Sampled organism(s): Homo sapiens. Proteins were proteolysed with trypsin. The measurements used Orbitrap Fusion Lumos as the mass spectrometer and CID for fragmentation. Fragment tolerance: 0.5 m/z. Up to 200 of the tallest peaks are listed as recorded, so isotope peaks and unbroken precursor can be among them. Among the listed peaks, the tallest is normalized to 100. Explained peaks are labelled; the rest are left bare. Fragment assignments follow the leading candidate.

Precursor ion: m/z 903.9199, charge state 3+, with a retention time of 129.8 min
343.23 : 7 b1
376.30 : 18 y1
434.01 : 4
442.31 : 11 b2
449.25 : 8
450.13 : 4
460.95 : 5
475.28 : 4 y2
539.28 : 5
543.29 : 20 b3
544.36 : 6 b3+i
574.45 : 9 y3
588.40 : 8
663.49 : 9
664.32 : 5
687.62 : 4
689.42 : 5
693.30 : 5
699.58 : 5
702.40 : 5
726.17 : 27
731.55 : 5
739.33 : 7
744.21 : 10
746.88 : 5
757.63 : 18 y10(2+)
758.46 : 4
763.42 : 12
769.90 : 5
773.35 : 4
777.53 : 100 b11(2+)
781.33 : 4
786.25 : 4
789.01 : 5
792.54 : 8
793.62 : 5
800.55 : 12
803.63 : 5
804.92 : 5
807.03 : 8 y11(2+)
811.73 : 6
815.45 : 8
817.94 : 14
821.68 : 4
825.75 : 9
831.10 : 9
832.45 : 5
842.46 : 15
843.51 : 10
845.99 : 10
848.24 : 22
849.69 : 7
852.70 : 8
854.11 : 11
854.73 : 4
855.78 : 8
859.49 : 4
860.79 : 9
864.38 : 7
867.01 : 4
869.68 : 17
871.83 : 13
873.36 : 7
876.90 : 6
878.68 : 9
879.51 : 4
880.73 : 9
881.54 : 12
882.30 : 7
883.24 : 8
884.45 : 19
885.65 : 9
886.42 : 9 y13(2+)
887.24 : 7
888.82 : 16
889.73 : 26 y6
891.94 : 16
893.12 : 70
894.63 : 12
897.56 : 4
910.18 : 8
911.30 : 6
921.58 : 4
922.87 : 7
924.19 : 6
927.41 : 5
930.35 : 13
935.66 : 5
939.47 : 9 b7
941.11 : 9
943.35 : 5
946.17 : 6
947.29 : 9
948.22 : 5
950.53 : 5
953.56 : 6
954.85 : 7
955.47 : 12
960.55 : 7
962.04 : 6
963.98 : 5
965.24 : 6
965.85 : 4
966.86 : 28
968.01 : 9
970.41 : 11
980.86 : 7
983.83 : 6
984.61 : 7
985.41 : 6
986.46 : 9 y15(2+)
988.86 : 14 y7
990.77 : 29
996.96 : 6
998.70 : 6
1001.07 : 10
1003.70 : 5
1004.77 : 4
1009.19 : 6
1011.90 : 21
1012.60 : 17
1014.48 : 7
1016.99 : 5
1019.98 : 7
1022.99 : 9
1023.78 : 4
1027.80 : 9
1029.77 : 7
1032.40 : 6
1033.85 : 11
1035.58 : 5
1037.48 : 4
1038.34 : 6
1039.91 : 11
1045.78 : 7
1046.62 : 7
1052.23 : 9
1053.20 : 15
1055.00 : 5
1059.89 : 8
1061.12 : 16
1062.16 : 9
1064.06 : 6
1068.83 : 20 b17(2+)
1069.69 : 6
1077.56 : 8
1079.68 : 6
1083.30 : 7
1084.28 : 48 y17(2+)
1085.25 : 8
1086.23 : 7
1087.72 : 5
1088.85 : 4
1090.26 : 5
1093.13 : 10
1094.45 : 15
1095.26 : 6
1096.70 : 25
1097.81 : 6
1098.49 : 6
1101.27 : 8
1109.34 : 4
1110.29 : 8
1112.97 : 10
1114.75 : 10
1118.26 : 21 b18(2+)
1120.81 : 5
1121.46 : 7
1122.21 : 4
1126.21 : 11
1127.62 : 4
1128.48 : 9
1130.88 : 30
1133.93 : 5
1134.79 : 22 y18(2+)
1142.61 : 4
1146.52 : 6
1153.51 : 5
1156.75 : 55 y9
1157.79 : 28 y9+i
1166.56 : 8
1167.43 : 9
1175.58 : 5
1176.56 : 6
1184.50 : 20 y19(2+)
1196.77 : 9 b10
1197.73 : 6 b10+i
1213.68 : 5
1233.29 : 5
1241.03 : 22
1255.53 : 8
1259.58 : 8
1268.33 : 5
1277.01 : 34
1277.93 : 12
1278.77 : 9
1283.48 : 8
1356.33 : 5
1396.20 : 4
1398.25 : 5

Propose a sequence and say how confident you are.
(+229.16)-LVTPVTVSAVK(+229.16)PAVTTLVVK(+229.16)
Reliability: 99%
Competing matches: none

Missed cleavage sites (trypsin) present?
There are none.